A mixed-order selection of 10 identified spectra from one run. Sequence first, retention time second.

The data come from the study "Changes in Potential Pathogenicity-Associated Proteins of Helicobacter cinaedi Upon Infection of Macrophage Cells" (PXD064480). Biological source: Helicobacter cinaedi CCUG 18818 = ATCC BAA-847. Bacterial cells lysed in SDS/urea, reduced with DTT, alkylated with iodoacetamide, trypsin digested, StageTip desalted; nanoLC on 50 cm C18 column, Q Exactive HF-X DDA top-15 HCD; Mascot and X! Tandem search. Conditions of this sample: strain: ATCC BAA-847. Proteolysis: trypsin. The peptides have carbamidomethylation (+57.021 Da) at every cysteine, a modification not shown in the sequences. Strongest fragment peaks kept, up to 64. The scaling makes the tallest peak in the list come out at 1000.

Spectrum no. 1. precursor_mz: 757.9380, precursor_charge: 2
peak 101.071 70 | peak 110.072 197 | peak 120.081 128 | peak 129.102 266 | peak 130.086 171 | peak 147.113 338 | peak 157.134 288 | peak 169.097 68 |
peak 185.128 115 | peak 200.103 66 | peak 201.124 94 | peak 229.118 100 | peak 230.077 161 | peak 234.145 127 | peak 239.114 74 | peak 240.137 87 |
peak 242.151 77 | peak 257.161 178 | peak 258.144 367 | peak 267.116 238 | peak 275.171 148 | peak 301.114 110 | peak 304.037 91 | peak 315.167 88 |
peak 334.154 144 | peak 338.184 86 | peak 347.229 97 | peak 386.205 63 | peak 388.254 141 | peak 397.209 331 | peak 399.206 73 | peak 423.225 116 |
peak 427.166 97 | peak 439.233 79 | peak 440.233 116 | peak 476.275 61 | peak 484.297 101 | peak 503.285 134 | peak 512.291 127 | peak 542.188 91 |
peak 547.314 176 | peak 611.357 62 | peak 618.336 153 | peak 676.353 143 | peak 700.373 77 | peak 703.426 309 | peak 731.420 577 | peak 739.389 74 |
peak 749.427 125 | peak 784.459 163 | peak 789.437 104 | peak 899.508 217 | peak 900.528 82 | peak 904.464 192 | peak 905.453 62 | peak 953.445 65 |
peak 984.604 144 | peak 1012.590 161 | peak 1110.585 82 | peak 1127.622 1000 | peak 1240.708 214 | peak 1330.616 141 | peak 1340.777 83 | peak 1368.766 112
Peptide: RIYGQIPAIDLQK
Estimated confidence: 0.99
Alternative assignments: nothing close
Matched peaks:
| m/z | ion |
|---|---|
| 147.113 | y1 |
| 275.171 | y2 |
| 388.254 | y3 |
| 503.285 | y4 |
| 784.459 | y7 |
| 618.336 | b5 |
| 731.420 | b6 |
| 899.508 | b8 |
| 1012.590 | b9 |
| 1127.622 | b10 |
| 1240.708 | b11 |
| 1368.766 | b12 |
| 129.102 | y1-H2O |
| 130.086 | y1-NH3 |
| 257.161 | y2-H2O |
| 258.144 | y2-NH3 |
| 1110.585 | b10-NH3 |
| 703.426 | a6 |
| 984.604 | a9 |
| 1340.777 | a12 |
| 749.427 | p-NH3++ |
| 157.134 | internal-AI-CO |
| 169.097 | internal-PA |
| 185.128 | internal-AI |
| 201.124 | internal-ID-CO |
| 229.118 | internal-ID |
| 242.151 | internal-QI |
| 397.209 | internal-PAID |
| 101.071 | Q immonium |
Elution time: 79.8 minutes

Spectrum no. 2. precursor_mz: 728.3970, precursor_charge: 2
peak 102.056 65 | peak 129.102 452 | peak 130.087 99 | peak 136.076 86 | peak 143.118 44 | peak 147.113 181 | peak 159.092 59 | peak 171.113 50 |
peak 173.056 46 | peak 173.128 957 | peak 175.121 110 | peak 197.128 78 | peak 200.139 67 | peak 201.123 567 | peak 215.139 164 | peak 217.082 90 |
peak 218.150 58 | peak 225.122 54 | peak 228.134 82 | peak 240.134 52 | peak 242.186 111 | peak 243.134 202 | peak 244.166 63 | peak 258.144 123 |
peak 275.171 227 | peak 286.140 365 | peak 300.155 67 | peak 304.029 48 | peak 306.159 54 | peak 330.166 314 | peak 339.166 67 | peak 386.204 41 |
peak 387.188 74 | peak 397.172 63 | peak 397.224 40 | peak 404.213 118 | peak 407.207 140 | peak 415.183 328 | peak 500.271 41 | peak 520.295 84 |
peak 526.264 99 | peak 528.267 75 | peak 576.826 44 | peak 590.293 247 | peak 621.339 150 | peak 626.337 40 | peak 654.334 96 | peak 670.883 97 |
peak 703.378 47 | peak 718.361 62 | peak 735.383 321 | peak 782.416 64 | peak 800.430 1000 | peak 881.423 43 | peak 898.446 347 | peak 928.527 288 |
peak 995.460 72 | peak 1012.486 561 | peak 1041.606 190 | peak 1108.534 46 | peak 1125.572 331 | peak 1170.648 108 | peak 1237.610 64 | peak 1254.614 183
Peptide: DGLELKPIWEGAK
Estimated confidence: 0.99
Alternative assignments: nothing close
Matched peaks:
| m/z | ion |
|---|---|
| 147.113 | y1 |
| 218.150 | y2 |
| 275.171 | y3 |
| 404.213 | y4 |
| 590.293 | y5 |
| 703.378 | y6 |
| 800.430 | y7 |
| 928.527 | y8 |
| 1041.606 | y9 |
| 1170.648 | y10 |
| 670.883 | y12++ |
| 173.056 | b2 |
| 286.140 | b3 |
| 415.183 | b4 |
| 528.267 | b5 |
| 129.102 | y1-H2O |
| 130.087 | y1-NH3 |
| 200.139 | y2-H2O |
| 201.123 | y2-NH3 |
| 386.204 | y4-H2O |
| 387.188 | y4-NH3 |
| 782.416 | y7-H2O |
| 576.826 | y10-H2O++ |
| 397.172 | b4-H2O |
| 258.144 | a3 |
| 500.271 | a5 |
| 143.118 | internal-GL-CO |
| 171.113 | internal-GL |
| 215.139 | internal-LE-CO |
| 225.122 | internal-LE-H2O |
| 242.186 | internal-LK |
| 243.134 | internal-LE |
| 300.155 | internal-GLE |
| 397.224 | internal-PIW |
| 526.264 | internal-PIWE |
| 102.056 | E immonium |
| 159.092 | W immonium |
Apparently also in the isolation window: SLELNYNTLTMR (2+, m/z 727.87): y1 175.121, y2 306.159, b3 330.166, y3 407.207, y4 520.295, y5 621.339, y6 735.383, y7 898.446, y8 1012.486, y9 1125.572, y10 1254.614
Elution time: 97.9 minutes

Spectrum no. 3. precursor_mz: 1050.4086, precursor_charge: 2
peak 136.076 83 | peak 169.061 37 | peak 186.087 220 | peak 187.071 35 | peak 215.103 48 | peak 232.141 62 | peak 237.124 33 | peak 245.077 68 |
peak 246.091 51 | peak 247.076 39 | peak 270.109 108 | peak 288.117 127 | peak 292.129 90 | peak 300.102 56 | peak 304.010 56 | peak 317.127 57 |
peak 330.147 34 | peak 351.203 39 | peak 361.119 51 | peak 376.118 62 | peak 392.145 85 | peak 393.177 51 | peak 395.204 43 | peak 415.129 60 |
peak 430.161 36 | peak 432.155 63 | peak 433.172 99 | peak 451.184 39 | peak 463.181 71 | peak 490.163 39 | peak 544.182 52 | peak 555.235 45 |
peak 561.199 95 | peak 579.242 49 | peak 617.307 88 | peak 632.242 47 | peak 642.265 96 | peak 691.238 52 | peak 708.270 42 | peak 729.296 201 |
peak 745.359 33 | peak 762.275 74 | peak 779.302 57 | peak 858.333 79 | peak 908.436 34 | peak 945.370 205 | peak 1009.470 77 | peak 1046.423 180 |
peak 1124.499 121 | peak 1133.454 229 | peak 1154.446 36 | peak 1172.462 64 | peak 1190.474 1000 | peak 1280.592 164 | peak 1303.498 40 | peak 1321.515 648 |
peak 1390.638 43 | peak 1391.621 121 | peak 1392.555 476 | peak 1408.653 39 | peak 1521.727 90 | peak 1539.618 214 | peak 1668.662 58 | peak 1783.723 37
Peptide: ANMDEFAMGSTSESSCYGR
Estimated confidence: 0.99
Alternative assignments: nothing close
Matched peaks:
| m/z | ion |
|---|---|
| 232.141 | y2 |
| 395.204 | y3 |
| 555.235 | y4 |
| 642.265 | y5 |
| 729.296 | y6 |
| 858.333 | y7 |
| 945.370 | y8 |
| 1046.423 | y9 |
| 1133.454 | y10 |
| 1190.474 | y11 |
| 1321.515 | y12 |
| 1392.555 | y13 |
| 1539.618 | y14 |
| 1668.662 | y15 |
| 186.087 | b2 |
| 317.127 | b3 |
| 432.155 | b4 |
| 561.199 | b5 |
| 708.270 | b6 |
| 779.302 | b7 |
| 1172.462 | y11-H2O |
| 1303.498 | y12-H2O |
| 169.061 | b2-NH3 |
| 300.102 | b3-NH3 |
| 415.129 | b4-NH3 |
| 691.238 | b6-NH3 |
| 762.275 | b7-NH3 |
| 245.077 | internal-DE |
| 246.091 | internal-NM |
| 247.076 | internal-MD |
| 361.119 | internal-NMD |
| 376.118 | internal-MDE |
| 392.145 | internal-DEF |
| 463.181 | internal-DEFA |
| 490.163 | internal-NMDE |
| 136.076 | Y immonium |
Elution time: 79.2 minutes

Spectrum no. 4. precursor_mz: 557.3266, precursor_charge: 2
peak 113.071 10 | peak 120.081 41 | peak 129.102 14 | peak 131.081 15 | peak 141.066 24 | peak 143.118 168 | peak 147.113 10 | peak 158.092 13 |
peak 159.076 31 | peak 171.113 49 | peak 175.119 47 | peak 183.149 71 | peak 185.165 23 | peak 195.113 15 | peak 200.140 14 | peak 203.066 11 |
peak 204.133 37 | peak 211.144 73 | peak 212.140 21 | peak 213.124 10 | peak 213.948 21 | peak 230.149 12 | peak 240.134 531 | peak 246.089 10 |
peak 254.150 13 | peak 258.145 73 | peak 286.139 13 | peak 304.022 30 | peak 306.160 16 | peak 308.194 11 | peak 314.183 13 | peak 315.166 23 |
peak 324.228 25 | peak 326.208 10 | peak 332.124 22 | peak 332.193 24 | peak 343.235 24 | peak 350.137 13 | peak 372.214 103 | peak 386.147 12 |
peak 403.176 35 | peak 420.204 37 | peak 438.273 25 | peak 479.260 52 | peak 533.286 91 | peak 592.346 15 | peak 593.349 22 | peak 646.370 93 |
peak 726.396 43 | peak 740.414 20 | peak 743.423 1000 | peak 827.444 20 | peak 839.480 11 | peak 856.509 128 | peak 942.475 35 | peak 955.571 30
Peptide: GTVLPLINMR
Estimated confidence: 0.99
Alternative assignments: nothing close
Matched peaks:
| m/z | ion |
|---|---|
| 175.119 | y1 |
| 306.160 | y2 |
| 420.204 | y3 |
| 533.286 | y4 |
| 646.370 | y5 |
| 743.423 | y6 |
| 372.214 | y6++ |
| 856.509 | y7 |
| 955.571 | y8 |
| 159.076 | b2 |
| 258.145 | b3 |
| 158.092 | y1-NH3 |
| 403.176 | y3-NH3 |
| 726.396 | y6-NH3 |
| 839.480 | y7-NH3 |
| 141.066 | b2-H2O |
| 240.134 | b3-H2O |
| 131.081 | a2 |
| 230.149 | a3 |
| 183.149 | internal-LP-CO |
| 211.144 | internal-LP |
| 246.089 | internal-NM |
| 324.228 | internal-LPL |
| 438.273 | internal-PLIN |
Apparently also in the isolation window: GLDSFIFQGK (2+, m/z 556.29): y1 147.113, b2 171.113, y2 204.133, b3 286.139, y3 332.193, y4 479.260, y5 592.346
Elution time: 102.2 minutes

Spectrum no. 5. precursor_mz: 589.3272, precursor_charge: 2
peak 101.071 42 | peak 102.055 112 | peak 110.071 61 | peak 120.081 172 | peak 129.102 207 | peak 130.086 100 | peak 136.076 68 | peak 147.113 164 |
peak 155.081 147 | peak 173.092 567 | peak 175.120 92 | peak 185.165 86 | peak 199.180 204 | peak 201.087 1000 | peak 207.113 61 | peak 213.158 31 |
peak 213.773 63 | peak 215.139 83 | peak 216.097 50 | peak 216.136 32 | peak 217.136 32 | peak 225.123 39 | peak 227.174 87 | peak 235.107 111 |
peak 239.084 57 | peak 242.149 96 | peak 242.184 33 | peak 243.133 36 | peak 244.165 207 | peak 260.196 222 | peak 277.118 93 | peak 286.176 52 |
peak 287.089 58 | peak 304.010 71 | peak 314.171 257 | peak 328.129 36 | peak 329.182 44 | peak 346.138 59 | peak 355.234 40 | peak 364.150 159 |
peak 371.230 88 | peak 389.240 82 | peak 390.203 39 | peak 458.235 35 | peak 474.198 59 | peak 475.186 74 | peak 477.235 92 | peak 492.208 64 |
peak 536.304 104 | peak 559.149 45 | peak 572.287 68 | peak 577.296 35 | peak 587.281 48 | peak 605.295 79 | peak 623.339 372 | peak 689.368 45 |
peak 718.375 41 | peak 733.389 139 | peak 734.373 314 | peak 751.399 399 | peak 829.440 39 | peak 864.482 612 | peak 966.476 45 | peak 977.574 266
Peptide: AEILQSFELK
Estimated confidence: 0.99
Alternative assignments: nothing close
Matched peaks:
| m/z | ion |
|---|---|
| 147.113 | y1 |
| 260.196 | y2 |
| 389.240 | y3 |
| 536.304 | y4 |
| 623.339 | y5 |
| 751.399 | y6 |
| 864.482 | y7 |
| 977.574 | y8 |
| 201.087 | b2 |
| 314.171 | b3 |
| 129.102 | y1-H2O |
| 130.086 | y1-NH3 |
| 242.184 | y2-H2O |
| 371.230 | y3-H2O |
| 733.389 | y6-H2O |
| 734.373 | y6-NH3 |
| 173.092 | a2 |
| 286.176 | a3 |
| 199.180 | internal-IL-CO |
| 207.113 | internal-SF-CO |
| 215.139 | internal-EI-CO |
| 216.097 | internal-QS |
| 225.123 | internal-EI-H2O |
| 227.174 | internal-IL |
| 235.107 | internal-SF |
| 242.149 | internal-LQ |
| 243.133 | internal-EI |
| 277.118 | internal-FE |
| 329.182 | internal-LQS |
| 346.138 | internal-SFE-H2O |
| 355.234 | internal-ILQ |
| 364.150 | internal-SFE |
| 390.203 | internal-FEL |
| 477.235 | internal-SFEL |
| 492.208 | internal-QSFE |
| 101.071 | Q immonium |
| 102.055 | E immonium |
| 120.081 | F immonium |
Elution time: 97.2 minutes

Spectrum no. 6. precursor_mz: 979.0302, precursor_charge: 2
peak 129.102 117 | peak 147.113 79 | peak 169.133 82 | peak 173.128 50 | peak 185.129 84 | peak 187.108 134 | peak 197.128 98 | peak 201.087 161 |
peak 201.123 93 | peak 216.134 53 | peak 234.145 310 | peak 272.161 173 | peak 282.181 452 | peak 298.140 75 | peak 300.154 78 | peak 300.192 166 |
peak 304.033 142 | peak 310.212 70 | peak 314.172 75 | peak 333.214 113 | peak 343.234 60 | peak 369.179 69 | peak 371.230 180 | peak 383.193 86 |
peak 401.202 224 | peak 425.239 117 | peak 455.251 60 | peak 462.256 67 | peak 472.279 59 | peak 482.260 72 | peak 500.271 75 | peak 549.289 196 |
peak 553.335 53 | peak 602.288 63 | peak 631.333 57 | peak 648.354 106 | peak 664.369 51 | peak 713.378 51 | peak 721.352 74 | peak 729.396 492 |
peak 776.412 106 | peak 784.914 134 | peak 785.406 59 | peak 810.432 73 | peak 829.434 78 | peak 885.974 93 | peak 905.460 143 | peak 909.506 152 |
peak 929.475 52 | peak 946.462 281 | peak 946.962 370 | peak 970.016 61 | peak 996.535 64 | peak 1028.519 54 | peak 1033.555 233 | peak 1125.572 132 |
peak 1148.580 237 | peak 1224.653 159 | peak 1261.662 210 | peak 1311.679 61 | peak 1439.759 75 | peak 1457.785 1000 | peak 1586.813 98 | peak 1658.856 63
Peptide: VSLAEPVLDKEQVSEVSK
Estimated confidence: 0.99
Alternative assignments: nothing close
Matched peaks:
| m/z | ion |
|---|---|
| 147.113 | y1 |
| 234.145 | y2 |
| 333.214 | y3 |
| 462.256 | y4 |
| 549.289 | y5 |
| 648.354 | y6 |
| 776.412 | y7 |
| 905.460 | y8 |
| 1033.555 | y9 |
| 1148.580 | y10 |
| 1261.662 | y11 |
| 631.333 | y11++ |
| 1457.785 | y13 |
| 729.396 | y13++ |
| 1586.813 | y14 |
| 829.434 | y15++ |
| 885.974 | y16++ |
| 187.108 | b2 |
| 300.192 | b3 |
| 371.230 | b4 |
| 500.271 | b5 |
| 129.102 | y1-H2O |
| 216.134 | y2-H2O |
| 1439.759 | y13-H2O |
| 784.914 | y14-H2O++ |
| 785.406 | y14-NH3++ |
| 282.181 | b3-H2O |
| 482.260 | b5-H2O |
| 343.234 | a4 |
| 472.279 | a5 |
| 970.016 | p-H2O++ |
| 169.133 | internal-PV-CO |
| 173.128 | internal-SL-CO |
| 185.129 | internal-LA |
| 197.128 | internal-PV |
| 201.087 | internal-AE |
| 201.123 | internal-SL |
| 272.161 | internal-SLA |
| 298.140 | internal-AEP |
| 310.212 | internal-PVL |
| 314.172 | internal-LAE |
| 401.202 | internal-SLAE |
| 425.239 | internal-PVLD |
| 553.335 | internal-PVLDK |
Elution time: 76.2 minutes

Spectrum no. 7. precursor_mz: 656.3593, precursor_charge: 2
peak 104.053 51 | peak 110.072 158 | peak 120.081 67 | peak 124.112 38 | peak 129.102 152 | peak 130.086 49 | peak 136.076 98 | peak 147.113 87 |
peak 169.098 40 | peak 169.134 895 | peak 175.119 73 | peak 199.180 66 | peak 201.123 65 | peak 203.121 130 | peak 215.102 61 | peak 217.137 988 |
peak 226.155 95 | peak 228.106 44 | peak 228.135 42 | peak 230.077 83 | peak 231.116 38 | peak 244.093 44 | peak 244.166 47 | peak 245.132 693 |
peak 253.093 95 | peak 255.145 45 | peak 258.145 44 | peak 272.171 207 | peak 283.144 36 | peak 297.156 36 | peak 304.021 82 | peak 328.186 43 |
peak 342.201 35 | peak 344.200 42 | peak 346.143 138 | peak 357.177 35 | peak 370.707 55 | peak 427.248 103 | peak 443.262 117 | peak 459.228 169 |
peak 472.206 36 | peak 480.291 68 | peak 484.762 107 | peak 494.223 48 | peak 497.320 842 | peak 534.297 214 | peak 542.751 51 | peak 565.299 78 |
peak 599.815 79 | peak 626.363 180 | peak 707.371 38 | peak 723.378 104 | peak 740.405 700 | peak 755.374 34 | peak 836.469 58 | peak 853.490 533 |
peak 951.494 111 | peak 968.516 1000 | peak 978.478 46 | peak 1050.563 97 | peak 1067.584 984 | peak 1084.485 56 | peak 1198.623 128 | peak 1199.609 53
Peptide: LMVDINEPKPR
Estimated confidence: 0.99
Alternative assignments: nothing close
Matched peaks:
| m/z | ion |
|---|---|
| 175.119 | y1 |
| 272.171 | y2 |
| 497.320 | y4 |
| 626.363 | y5 |
| 740.405 | y6 |
| 370.707 | y6++ |
| 853.490 | y7 |
| 427.248 | y7++ |
| 968.516 | y8 |
| 484.762 | y8++ |
| 1067.584 | y9 |
| 534.297 | y9++ |
| 1198.623 | y10 |
| 599.815 | y10++ |
| 245.132 | b2 |
| 344.200 | b3 |
| 459.228 | b4 |
| 255.145 | y2-NH3 |
| 480.291 | y4-NH3 |
| 723.378 | y6-NH3 |
| 836.469 | y7-NH3 |
| 951.494 | y8-NH3 |
| 1050.563 | y9-NH3 |
| 217.137 | a2 |
| 203.121 | internal-MV-CO |
| 215.102 | internal-VD |
| 226.155 | internal-PK |
| 228.135 | internal-IN |
| 231.116 | internal-MV |
| 244.093 | internal-NE |
| 328.186 | internal-VDI |
| 346.143 | internal-MVD |
| 357.177 | internal-INE |
| 472.206 | internal-DINE |
| 104.053 | M immonium |
Elution time: 60.1 minutes

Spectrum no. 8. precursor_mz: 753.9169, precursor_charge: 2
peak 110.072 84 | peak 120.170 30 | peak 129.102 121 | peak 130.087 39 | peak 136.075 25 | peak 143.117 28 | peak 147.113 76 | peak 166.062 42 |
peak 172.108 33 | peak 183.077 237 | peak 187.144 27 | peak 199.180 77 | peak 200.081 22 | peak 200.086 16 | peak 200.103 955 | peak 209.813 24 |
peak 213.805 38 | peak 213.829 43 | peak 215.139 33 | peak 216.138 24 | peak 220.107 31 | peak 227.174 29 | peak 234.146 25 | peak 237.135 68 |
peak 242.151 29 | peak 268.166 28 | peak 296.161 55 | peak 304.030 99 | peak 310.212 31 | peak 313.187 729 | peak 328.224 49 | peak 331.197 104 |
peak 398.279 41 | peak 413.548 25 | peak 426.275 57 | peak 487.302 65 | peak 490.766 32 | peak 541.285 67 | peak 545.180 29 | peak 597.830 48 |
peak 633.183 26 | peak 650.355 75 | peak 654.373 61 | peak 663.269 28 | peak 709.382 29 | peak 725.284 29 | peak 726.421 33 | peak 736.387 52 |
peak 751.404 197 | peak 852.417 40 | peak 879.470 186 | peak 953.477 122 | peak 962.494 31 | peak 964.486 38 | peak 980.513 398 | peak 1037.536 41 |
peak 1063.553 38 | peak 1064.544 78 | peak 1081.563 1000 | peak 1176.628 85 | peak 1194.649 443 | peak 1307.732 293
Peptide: AQLITTQTYRPSK
Estimated confidence: 0.99
Alternative assignments: nothing close
Matched peaks:
| m/z | ion |
|---|---|
| 147.113 | y1 |
| 234.146 | y2 |
| 331.197 | y3 |
| 487.302 | y4 |
| 650.355 | y5 |
| 751.404 | y6 |
| 879.470 | y7 |
| 980.513 | y8 |
| 490.766 | y8++ |
| 1081.563 | y9 |
| 541.285 | y9++ |
| 1194.649 | y10 |
| 597.830 | y10++ |
| 1307.732 | y11 |
| 654.373 | y11++ |
| 200.103 | b2 |
| 313.187 | b3 |
| 426.275 | b4 |
| 1176.628 | b10 |
| 129.102 | y1-H2O |
| 130.087 | y1-NH3 |
| 216.138 | y2-H2O |
| 962.494 | y8-H2O |
| 1063.553 | y9-H2O |
| 1064.544 | y9-NH3 |
| 709.382 | y12-H2O++ |
| 183.077 | b2-NH3 |
| 296.161 | b3-NH3 |
| 172.108 | a2 |
| 398.279 | a4 |
| 187.144 | internal-IT-CO |
| 199.180 | internal-LI-CO |
| 215.139 | internal-IT |
| 227.174 | internal-LI |
| 242.151 | internal-QL |
| 310.212 | internal-LIT-H2O |
| 328.224 | internal-LIT |
| 136.075 | Y immonium |
Elution time: 48.0 minutes

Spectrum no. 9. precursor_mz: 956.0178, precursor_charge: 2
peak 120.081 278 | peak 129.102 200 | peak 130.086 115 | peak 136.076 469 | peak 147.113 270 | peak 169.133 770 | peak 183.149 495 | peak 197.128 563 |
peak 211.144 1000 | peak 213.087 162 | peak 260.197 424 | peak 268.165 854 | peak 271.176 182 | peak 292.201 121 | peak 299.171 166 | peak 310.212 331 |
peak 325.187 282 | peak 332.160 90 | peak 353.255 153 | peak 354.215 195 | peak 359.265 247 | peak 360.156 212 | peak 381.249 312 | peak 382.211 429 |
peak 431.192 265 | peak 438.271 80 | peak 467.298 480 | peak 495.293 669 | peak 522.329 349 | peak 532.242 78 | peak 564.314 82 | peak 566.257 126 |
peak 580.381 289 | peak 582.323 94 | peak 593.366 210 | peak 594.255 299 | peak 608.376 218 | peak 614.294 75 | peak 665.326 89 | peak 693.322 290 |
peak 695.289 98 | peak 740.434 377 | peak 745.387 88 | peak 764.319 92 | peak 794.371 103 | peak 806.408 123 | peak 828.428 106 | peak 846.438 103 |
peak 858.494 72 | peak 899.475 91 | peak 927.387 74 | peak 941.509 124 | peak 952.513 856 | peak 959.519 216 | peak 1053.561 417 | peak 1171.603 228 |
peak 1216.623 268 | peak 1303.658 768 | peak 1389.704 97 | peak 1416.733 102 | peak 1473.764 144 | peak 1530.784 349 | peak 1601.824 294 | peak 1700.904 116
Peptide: IPVAGGISYTPDFAYVLK
Estimated confidence: 0.99
Alternative assignments: nothing close
Matched peaks:
| m/z | ion |
|---|---|
| 147.113 | y1 |
| 260.197 | y2 |
| 359.265 | y3 |
| 522.329 | y4 |
| 593.366 | y5 |
| 740.434 | y6 |
| 952.513 | y8 |
| 1053.561 | y9 |
| 1216.623 | y10 |
| 1303.658 | y11 |
| 1416.733 | y12 |
| 1473.764 | y13 |
| 1530.784 | y14 |
| 1601.824 | y15 |
| 1700.904 | y16 |
| 899.475 | y17++ |
| 211.144 | b2 |
| 310.212 | b3 |
| 381.249 | b4 |
| 438.271 | b5 |
| 495.293 | b6 |
| 608.376 | b7 |
| 959.519 | b10 |
| 1171.603 | b12 |
| 1389.704 | b14 |
| 129.102 | y1-H2O |
| 130.086 | y1-NH3 |
| 292.201 | b3-H2O |
| 941.509 | b10-H2O |
| 183.149 | a2 |
| 353.255 | a4 |
| 467.298 | a6 |
| 580.381 | a7 |
| 169.133 | internal-PV-CO |
| 197.128 | internal-PV |
| 213.087 | internal-PD |
| 268.165 | internal-PVA |
| 299.171 | internal-AGGI |
| 325.187 | internal-PVAG |
| 360.156 | internal-PDF |
| 382.211 | internal-PVAGG |
| 431.192 | internal-PDFA |
| 594.255 | internal-PDFAY |
| 693.322 | internal-PDFAYV |
| 120.081 | F immonium |
| 136.076 | Y immonium |
Elution time: 117.4 minutes

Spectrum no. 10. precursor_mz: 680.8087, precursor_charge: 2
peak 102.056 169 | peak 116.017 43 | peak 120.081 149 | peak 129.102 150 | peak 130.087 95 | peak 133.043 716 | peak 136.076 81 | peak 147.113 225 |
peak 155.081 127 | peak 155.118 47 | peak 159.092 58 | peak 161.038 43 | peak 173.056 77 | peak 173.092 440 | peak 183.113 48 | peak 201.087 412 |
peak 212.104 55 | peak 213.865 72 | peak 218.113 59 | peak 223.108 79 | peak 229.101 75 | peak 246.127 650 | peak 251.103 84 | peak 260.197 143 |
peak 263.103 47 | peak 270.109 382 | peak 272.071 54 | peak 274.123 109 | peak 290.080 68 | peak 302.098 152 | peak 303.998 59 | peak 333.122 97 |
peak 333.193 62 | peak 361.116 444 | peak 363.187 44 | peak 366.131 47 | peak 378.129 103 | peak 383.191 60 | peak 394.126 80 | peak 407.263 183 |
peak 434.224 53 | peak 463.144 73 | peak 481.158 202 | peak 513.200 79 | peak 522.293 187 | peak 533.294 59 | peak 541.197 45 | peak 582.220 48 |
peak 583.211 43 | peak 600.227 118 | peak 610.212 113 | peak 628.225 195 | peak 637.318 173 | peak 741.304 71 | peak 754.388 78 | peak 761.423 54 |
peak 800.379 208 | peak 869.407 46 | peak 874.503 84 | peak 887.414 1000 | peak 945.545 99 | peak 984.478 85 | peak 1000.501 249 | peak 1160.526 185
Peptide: AECISYDDFIK
Estimated confidence: 0.99
Alternative assignments: nothing close
Matched peaks:
| m/z | ion |
|---|---|
| 147.113 | y1 |
| 260.197 | y2 |
| 407.263 | y3 |
| 522.293 | y4 |
| 637.318 | y5 |
| 800.379 | y6 |
| 887.414 | y7 |
| 1000.501 | y8 |
| 1160.526 | y9 |
| 201.087 | b2 |
| 361.116 | b3 |
| 129.102 | y1-H2O |
| 130.087 | y1-NH3 |
| 869.407 | y7-H2O |
| 173.092 | a2 |
| 333.122 | a3 |
| 223.108 | internal-SY-CO |
| 246.127 | internal-CI-CO |
| 251.103 | internal-SY |
| 263.103 | internal-DF |
| 272.071 | internal-EC-H2O |
| 274.123 | internal-CI |
| 290.080 | internal-EC |
| 366.131 | internal-SYD |
| 378.129 | internal-DDF |
| 394.126 | internal-YDD |
| 481.158 | internal-SYDD |
| 541.197 | internal-YDDF |
| 102.056 | E immonium |
| 120.081 | F immonium |
| 133.043 | C(cam) immonium |
| 136.076 | Y immonium |
Elution time: 91.5 minutes